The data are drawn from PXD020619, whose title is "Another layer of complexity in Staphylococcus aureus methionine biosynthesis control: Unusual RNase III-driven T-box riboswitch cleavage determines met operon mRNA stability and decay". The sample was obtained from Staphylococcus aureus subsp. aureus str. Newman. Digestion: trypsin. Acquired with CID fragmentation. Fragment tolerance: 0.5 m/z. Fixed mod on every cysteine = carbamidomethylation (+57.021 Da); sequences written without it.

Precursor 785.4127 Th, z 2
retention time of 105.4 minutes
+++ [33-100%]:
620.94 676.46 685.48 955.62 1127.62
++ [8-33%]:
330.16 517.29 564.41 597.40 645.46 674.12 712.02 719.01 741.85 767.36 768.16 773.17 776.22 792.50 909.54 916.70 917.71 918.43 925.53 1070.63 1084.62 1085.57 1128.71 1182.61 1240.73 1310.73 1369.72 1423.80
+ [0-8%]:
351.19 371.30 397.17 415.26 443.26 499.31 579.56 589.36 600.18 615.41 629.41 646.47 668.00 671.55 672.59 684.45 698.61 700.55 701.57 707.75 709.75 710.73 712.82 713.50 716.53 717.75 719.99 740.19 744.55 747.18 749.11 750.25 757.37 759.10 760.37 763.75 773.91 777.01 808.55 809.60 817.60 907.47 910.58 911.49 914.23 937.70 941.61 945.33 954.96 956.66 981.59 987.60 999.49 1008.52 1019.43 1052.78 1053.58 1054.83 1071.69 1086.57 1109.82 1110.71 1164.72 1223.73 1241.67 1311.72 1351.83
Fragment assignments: 1127.62 is y9, 620.94 is y10 2+, 685.48 is y11 2+, 676.46 is y11-H2O 2+, 955.62 is y7, 1240.73 is y10, 1070.63 is y8, 645.46 is y5, 517.29 is y4, 1423.80 is b12, 1369.72 is y11, 741.85 is y12 2+, 1128.71 is y9 iso1, 564.41 is y9 2+, 792.50 is y6, 1310.73 is b11, 330.16 is b3, 597.40 is b6-H2O, 1182.61 is b10, 925.53 is b8, 499.31 is y4-H2O, 760.37 is b7-H2O, 1241.67 is y10 iso1, 1071.69 is y8 iso1, 615.41 is b6, 371.30 is y3-NH3, 646.47 is y5 iso1, 956.66 is y7 iso1, 1351.83 is y11-H2O, 1223.73 is y10-NH3, 1311.72 is b11 iso1, 443.26 is b4, 907.47 is b8-H2O, 415.26 is a4
Peptide call: SLELGDYFKEQLK
Estimated confidence: 0.99
Mods: none
Molecular formula: C72H112N16O23
Explained intensity: 61%
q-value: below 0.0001
Taxon: Staphylococcus aureus
Stretches of unproven order: none